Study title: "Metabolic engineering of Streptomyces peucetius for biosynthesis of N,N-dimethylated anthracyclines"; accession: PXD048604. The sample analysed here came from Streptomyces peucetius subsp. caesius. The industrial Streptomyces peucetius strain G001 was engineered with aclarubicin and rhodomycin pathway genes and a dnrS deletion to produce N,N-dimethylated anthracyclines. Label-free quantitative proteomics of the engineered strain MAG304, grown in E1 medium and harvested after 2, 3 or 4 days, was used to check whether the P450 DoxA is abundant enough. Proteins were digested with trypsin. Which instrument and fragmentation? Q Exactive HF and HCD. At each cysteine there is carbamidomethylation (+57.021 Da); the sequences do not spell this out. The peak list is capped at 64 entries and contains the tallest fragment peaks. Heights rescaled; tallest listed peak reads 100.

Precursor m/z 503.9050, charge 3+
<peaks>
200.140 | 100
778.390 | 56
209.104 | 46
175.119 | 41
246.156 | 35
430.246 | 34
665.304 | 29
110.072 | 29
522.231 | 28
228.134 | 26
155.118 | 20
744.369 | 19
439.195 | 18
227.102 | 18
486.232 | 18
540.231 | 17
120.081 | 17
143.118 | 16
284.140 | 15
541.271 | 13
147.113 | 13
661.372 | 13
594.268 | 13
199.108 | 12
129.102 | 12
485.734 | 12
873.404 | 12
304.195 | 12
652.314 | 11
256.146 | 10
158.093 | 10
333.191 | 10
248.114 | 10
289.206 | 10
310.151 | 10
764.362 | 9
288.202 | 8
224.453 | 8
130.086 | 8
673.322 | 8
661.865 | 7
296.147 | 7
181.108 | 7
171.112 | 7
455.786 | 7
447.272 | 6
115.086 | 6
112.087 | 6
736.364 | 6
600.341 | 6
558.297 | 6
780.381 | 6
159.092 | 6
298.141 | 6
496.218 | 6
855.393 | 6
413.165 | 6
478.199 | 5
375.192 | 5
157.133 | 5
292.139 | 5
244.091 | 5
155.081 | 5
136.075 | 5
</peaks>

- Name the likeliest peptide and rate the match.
  HATETPEADQPWK
Confidence in the match: 99%

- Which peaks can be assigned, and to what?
    147.11 y1
  333.19 y2
  430.25 y3
  558.30 y4
  673.32 y5
  744.37 y6
  873.40 y7
  485.73 y8 2+
  209.10 b2
  310.15 b3
  439.20 b4
  540.23 b5
  129.10 y1-H2O
  130.09 y1-NH3
  541.27 y4-NH3
  855.39 y7-H2O
  292.14 b3-H2O
  522.23 b5-H2O
  181.11 a2
  298.14 int. PEA
  413.17 int. PEAD
  110.07 imm(H)
  159.09 imm(W)

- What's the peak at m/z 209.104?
  m/z 209.104 corresponds to b2, i.e. the first 2 residues (HA), charge 1+.

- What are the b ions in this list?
  b2, b3, b4 and b5.

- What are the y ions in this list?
  y1, y2, y3, y4, y5, y6, y7 and y8.

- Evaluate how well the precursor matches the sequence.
  Calculated m/z 503.9038 implies an error of +2.4 ppm.